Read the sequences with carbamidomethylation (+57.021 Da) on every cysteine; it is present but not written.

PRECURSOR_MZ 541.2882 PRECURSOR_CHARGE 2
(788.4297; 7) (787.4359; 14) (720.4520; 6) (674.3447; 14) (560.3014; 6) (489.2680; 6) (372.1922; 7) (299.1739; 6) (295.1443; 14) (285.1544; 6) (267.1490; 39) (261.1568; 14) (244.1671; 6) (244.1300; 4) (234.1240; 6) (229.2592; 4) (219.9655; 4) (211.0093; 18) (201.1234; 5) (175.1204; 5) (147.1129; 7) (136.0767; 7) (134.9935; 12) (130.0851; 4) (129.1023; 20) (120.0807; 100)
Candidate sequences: {"FFLNAVENK": "99%"}
PTMs: none
Formula: C51H76N12O14
Error: +1.3 ppm
Bond coverage: 6 of 8
Neutral mass: 1080.562 Da
Fragment assignments: 120.08 immonium F | 267.15 a2 | 129.10 y1-H2O | 295.14 b2 | 261.16 y2 | 787.44 y7 | 674.34 y6 | 372.19 y3-H2O | 147.11 y1 | 299.17 int LNA | 560.30 y5 | 285.15 int NAV | 489.27 y4 | 130.09 y1-NH3 | 244.13 y2-NH3

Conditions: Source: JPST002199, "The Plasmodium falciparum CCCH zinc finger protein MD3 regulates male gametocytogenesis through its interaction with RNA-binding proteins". Recorded for this sample: organism: Plasmodium falciparum. For digestion, trypsin was used. Fragment ions were generated by HCD.